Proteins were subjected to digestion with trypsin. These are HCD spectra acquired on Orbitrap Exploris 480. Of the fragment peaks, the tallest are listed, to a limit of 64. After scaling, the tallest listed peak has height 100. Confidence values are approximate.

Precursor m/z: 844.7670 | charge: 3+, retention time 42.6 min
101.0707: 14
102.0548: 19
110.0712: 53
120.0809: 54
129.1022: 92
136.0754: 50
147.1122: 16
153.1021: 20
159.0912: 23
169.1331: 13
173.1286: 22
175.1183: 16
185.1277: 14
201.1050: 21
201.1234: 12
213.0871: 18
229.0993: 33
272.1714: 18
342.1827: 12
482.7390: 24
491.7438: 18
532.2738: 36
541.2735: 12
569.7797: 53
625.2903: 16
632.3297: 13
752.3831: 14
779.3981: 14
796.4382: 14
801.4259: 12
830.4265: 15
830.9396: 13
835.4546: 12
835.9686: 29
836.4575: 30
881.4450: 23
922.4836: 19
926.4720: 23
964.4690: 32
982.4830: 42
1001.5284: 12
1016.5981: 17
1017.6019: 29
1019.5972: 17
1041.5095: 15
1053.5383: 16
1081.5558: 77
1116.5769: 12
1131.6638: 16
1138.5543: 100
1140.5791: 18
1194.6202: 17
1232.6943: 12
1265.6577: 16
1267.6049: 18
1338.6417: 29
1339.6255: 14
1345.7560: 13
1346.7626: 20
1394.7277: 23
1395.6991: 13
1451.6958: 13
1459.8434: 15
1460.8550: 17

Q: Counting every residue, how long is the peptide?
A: 21 residues.

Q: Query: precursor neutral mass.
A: 2531.279 Da, obtained as 3 × (m/z − 1.00728).

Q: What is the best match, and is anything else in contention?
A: (pyro)-QRLEELETVIAEPDFFNDQKK (probable, 90%)

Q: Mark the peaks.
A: 147.11 is y1, 632.33 is y5, 779.40 is y6, 926.47 is y7, 1041.51 is y8, 1138.55 is y9, 569.78 is y9²⁺, 1267.60 is y10, 1338.64 is y11, 1451.70 is y12, 752.38 is b6, 881.45 is b7, 982.48 is b8, 491.74 is b8²⁺, 1081.56 is b9, 541.27 is b9²⁺, 1194.62 is b10, 1265.66 is b11, 1394.73 is b12, 129.10 is y1-H2O, 625.29 is y10-H2O²⁺, 964.47 is b8-H2O, 482.74 is b8-H2O²⁺, 532.27 is b9-H2O²⁺, 173.13 is int TV-CO, 185.13 is int IA, 201.12 is int TV, 213.09 is int PD, 101.07 is Imm-Q, 102.05 is Imm-E, 120.08 is Imm-F